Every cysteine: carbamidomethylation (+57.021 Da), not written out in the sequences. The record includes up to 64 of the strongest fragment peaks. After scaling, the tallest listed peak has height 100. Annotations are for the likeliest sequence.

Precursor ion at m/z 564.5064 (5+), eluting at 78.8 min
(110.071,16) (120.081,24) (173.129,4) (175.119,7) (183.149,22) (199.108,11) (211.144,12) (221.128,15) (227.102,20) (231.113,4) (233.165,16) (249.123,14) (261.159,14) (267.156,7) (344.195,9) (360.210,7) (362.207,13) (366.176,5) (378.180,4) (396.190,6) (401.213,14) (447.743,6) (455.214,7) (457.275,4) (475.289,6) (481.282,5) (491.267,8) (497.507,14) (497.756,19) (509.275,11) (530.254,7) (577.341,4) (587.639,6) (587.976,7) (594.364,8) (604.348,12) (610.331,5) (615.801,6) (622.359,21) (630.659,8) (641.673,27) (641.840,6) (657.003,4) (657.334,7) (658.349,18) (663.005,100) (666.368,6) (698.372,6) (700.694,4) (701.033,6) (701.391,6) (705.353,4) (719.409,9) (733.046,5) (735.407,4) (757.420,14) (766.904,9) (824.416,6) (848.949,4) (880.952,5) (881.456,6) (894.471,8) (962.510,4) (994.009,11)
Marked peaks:
110.071,immonium H
120.081,immonium F
175.119,y(1)
183.149,internal LP-CO
199.108,internal PE-CO
211.144,internal LP
221.128,internal FT-CO
227.102,internal PE
231.113,internal FT-H2O
233.165,a(2)
249.123,internal FT
261.159,b(2)
344.195,b(3)-H2O
362.207,b(3)
366.176,internal IDH
378.180,internal FTF-H2O
396.190,internal FTF
401.213,y(3)
447.743,y(7)²⁺
455.214,internal PEID
481.282,a(4)
491.267,b(4)-H2O
509.275,b(4)
530.254,y(4)
587.639,y(14)³⁺
587.976,y(14)³⁺ 13C
594.364,a(5)
604.348,b(5)-H2O
622.359,b(5)
630.659,y(15)³⁺
641.840,y(10)²⁺
658.349,y(5)
663.005,y(16)³⁺
698.372,y(11)²⁺
700.694,y(17)³⁺
701.033,y(17)³⁺ 13C
701.391,b(6)-H2O
705.353,internal PEIDHI
719.409,b(6)
733.046,y(18)³⁺
757.420,y(6)
766.904,y(12)²⁺
824.416,y(13)²⁺
880.952,y(14)²⁺
881.456,y(14)²⁺ 13C
894.471,y(7)
994.009,y(16)²⁺
Likeliest peptide: LFTFLPLPEIDHIM[Oxidation]QLHVKEPER
Match probability: 0.99
Monoisotopic mass: 2817.4888 Da
Precursor mass error: +2.4 ppm
Backbone bonds with an ion: 18 of 22
Protein: Tyrosine--tRNA ligase, mitochondrial (YARS2, Q9Y2Z4)
Protein's organism: Homo sapiens
Measured neutral mass: 2817.496 Da
Stretches of unproven order: L1-F2, M14-L16, P21-E22

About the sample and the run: The sample originates from Homo sapiens. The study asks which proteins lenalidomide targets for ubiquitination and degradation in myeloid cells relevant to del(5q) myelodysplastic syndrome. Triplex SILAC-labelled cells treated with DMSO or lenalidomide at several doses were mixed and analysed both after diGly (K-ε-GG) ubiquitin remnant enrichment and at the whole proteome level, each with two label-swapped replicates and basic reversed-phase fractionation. The sample: extract: diGly (K-epsilon-GG) ubiquitin remnant enrichment; method: triplex SILAC (light/medium/heavy), basic reversed-phase fractionation, Q Exactive; silac mix: light lenalidomide 1 uM, medium lenalidomide 0.1 uM, heavy DMSO; fraction: 4. Protein digestion was performed with trypsin. Peptides were fragmented with HCD.